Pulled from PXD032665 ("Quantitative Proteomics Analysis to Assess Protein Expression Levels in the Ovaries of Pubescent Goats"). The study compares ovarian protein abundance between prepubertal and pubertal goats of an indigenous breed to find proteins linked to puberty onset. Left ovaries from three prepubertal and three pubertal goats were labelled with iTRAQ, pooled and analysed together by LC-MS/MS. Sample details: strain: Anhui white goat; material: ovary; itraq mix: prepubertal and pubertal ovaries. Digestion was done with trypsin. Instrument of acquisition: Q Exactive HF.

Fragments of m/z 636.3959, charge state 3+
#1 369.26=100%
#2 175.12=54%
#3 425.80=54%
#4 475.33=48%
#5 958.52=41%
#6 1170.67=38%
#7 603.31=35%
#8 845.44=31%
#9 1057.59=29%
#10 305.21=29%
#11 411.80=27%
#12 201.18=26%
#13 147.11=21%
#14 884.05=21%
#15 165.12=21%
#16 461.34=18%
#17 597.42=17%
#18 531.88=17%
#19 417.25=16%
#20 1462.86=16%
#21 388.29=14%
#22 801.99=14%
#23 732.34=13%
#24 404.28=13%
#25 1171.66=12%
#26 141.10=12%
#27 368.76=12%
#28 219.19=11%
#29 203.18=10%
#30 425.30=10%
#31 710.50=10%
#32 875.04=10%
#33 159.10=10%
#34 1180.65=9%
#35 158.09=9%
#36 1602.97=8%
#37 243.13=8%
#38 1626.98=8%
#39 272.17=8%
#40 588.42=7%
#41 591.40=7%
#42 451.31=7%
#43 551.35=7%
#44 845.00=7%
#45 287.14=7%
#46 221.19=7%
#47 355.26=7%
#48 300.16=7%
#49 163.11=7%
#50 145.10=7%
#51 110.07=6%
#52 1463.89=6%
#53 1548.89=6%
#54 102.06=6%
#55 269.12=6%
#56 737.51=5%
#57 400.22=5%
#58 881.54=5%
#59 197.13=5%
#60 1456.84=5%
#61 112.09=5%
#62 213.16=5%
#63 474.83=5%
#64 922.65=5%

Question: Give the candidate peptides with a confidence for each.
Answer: (+304.21)-K(+304.21)LVILEGELER 0.99

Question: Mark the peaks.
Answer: 175.12: y(1), 417.25: y(3), 603.31: y(5), 732.34: y(6), 845.44: y(7), 958.52: y(8), 1057.59: y(9), 1170.67: y(10), 737.51: b(1), 369.26: b(1)(2+), 425.80: b(2)(2+), 475.33: b(3)(2+), 531.88: b(4)(2+), 588.42: b(5)(2+), 158.09: y(1)-17, 287.14: y(2)-17, 400.22: y(3)-17, 213.16: int. LV, 243.13: int. LE, 300.16: int. LEG, 102.06: imm. E, 112.09: imm. R-17

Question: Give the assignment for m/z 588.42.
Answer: The ion at m/z 588.42 is b(5)(2+), corresponding to the first 5 residues (KLVIL), charge 2+.

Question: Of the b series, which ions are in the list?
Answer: b1, b2, b3, b4 and b5.

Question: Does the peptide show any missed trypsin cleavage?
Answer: 1: after K1.